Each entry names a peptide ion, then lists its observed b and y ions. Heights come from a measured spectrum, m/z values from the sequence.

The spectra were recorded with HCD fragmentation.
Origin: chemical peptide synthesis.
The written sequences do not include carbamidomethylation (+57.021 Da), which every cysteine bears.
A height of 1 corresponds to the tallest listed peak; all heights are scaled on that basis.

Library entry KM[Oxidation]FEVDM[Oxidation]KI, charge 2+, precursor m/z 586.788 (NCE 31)
```text
132.102|0.075 "y1"
260.197|0.555 "y2"
276.138|0.655 "b2"
383.676|0.039 "b6++"
407.232|0.778 "y3"
423.206|0.092 "b3"
521.241|0.051 "b8++"
522.259|0.231 "y4"
552.249|0.200 "b4"
621.328|0.194 "y5"
651.317|0.299 "b5"
750.370|0.157 "y6"
766.344|1.000 "b6"
897.439|0.443 "y7"
913.379|0.306 "b7"
1041.474|0.065 "b8"
1044.474|0.236 "y8"
```

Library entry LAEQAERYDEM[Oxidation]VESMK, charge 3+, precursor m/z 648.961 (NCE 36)
```text
147.113|0.690 "y1"
185.128|1.000 "b2"
278.153|0.216 "y2"
314.171|0.121 "b3"
365.185|0.412 "y3"
494.228|0.197 "y4"
593.296|0.177 "y5"
652.286|0.050 "y10++"
716.808|0.121 "y11++"
740.332|0.057 "y6"
752.326|0.264 "y12++"
816.356|0.150 "y13++"
880.877|0.176 "y14++"
916.396|0.326 "y15++"
1076.501|0.065 "b9"
1205.543|0.060 "b10"
```

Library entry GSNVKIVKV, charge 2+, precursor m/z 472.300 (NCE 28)
```text
118.086|0.236 "y1"
145.061|0.182 "b2"
246.181|0.646 "y2"
259.104|0.311 "b3"
293.718|0.006 "y5++"
343.252|0.019 "y6++"
345.250|0.163 "y3"
358.172|0.392 "b4"
400.274|0.270 "y7++"
413.761|0.142 "b8++"
443.790|0.203 "y8++"
458.334|0.158 "y4"
486.267|0.098 "b5"
586.429|0.467 "y5"
599.351|0.534 "b6"
685.497|0.164 "y6"
698.420|1.000 "b7"
799.540|0.123 "y7"
826.515|0.083 "b8"
```

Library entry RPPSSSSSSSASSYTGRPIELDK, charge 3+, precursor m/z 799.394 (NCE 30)
```text
147.113|0.751 "y1"
254.161|0.038 "b2"
262.140|0.739 "y2"
263.143|0.046 "b5++"
375.224|0.454 "y3"
393.691|0.067 "b8++"
437.207|0.056 "b9++"
464.267|0.085 "y8++"
480.723|0.112 "b10++"
504.266|0.156 "y4"
514.790|0.076 "y9++"
516.241|0.119 "b11++"
525.278|0.033 "b5"
559.757|0.090 "b12++"
596.322|0.137 "y10++"
603.273|0.050 "b13++"
639.838|0.142 "y11++"
683.354|0.241 "y12++"
699.342|0.131 "b7"
714.403|0.264 "y6"
718.873|0.103 "y13++"
735.329|0.096 "b15++"
762.389|0.049 "y14++"
786.374|0.159 "b8"
805.905|0.053 "y15++"
841.890|0.437 "b17++"
873.406|0.221 "b9"
927.526|0.251 "y8"
946.958|0.191 "b19++"
960.438|0.246 "b10"
1011.480|1.000 "b20++"
1028.573|0.366 "y9"
1031.475|0.269 "b11"
1068.022|0.441 "b21++"
1118.507|0.144 "b12"
1120.537|0.180 "y22++"
1125.535|0.984 "b22++"
1191.637|0.211 "y10"
1205.539|0.192 "b13"
1278.669|0.180 "y11"
1365.701|0.241 "y12"
1436.738|0.066 "y13"
```

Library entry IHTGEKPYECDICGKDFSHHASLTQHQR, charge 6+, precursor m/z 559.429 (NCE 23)
```text
175.119|0.044 "y1"
220.622|0.085 "y3++"
251.150|1.000 "b2"
303.178|0.131 "y2"
335.175|0.039 "y5++"
352.198|0.112 "b3"
359.856|0.667 "y9+++"
382.208|0.030 "b7++"
435.233|0.129 "y7++"
440.236|0.192 "y3"
470.752|0.396 "y8++"
483.576|0.200 "y12+++"
521.919|0.085 "y13+++"
528.261|0.043 "b9++"
535.234|0.047 "b13+++"
539.281|0.245 "y9++"
568.295|0.064 "y4"
583.624|0.184 "y15+++"
635.282|0.056 "b16+++"
636.968|0.282 "y16+++"
665.790|0.249 "b11++"
669.343|0.058 "y5"
713.315|0.043 "b18+++"
722.332|0.079 "b12++"
759.002|0.131 "b19+++"
```

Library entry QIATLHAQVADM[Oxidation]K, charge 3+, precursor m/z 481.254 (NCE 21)
```text
147.113|0.018 "y1"
242.150|0.022 "b2"
294.148|0.101 "y2"
432.240|0.050 "b8++"
458.221|0.083 "y8++"
480.212|0.053 "y4"
481.775|1.000 "b9++"
514.763|0.248 "y9++"
565.287|0.235 "y10++"
579.281|0.041 "y5"
600.806|0.524 "y11++"
735.415|0.017 "b7"
778.376|0.037 "y7"
```

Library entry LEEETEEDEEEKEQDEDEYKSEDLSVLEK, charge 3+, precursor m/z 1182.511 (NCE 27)
```text
147.113|0.259 "y1"
243.134|1.000 "b2"
276.155|0.407 "y2"
372.177|0.308 "b3"
389.239|0.561 "y3"
488.308|0.189 "y4"
501.219|0.263 "b4"
574.314|0.163 "y10++"
575.340|0.202 "y5"
602.267|0.208 "b5"
655.846|0.284 "y11++"
688.424|0.477 "y6"
720.367|0.408 "y12++"
731.309|0.284 "b6"
777.880|0.384 "y13++"
803.451|0.104 "y7"
842.402|0.811 "y14++"
860.352|0.228 "b7"
899.915|0.148 "y15++"
932.494|0.125 "y8"
963.944|0.272 "y16++"
975.379|0.277 "b8"
1019.526|0.848 "y9"
1028.466|0.406 "y17++"
1053.903|0.163 "b17++"
1092.513|0.433 "y18++"
1104.422|0.120 "b9"
1118.425|0.140 "b18++"
1147.620|0.398 "y10"
1157.034|0.383 "y19++"
1199.956|0.173 "b19++"
1221.556|0.232 "y20++"
1264.004|0.145 "b20++"
1286.077|0.468 "y21++"
1310.684|0.176 "y11"
1343.590|0.457 "y22++"
1362.507|0.111 "b11"
1372.041|0.096 "b22++"
1408.112|0.652 "y23++"
1429.555|0.414 "b23++"
1439.726|0.112 "y12"
1472.633|0.489 "y24++"
1523.157|0.628 "y25++"
1579.147|0.301 "b26++"
1587.678|0.147 "y26++"
1619.644|0.139 "b13"
1635.689|0.198 "b27++"
1652.200|0.278 "y27++"
1700.210|0.132 "b28++"
1862.730|0.129 "b15"
```